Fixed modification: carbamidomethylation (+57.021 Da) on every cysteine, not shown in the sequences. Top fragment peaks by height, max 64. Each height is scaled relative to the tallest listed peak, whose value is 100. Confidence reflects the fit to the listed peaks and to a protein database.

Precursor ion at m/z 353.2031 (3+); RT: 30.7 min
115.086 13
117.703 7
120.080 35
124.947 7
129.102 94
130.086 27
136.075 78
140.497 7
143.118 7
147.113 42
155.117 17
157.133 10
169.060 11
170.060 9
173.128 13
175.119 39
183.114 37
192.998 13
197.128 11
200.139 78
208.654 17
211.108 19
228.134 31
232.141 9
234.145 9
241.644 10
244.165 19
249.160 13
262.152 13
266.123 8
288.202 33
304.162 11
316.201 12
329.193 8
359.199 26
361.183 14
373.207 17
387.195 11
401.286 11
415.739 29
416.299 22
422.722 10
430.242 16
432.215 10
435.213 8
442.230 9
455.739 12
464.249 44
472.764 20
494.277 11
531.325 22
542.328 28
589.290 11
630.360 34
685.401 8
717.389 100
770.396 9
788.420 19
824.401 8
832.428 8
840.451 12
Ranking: {"LNLSTRPEK": "high, 99%"}
Modifications: none
From protein: threonine--tRNA ligase (Tars1, G3HIQ0)
Protein positions: 495-503
Species: Cricetulus griseus
Residues whose order the peaks leave open: T5-R6, P7-E8
Fragment assignments:
y1	147.113
y3	373.207
y5	630.360
y6	717.389
y6(2+)	359.199
y7(2+)	415.739
y8(2+)	472.764
b2	228.134
b6	685.401
y1-H2O	129.102
y1-NH3	130.086
y8-NH3(2+)	464.249
b2-NH3	211.108
a2	200.139

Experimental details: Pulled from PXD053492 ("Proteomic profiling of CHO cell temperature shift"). Biological source: Cricetulus griseus. Enzymatic digestion was performed using trypsin. For these measurements the instrument was Orbitrap Eclipse and fragmentation was done by HCD.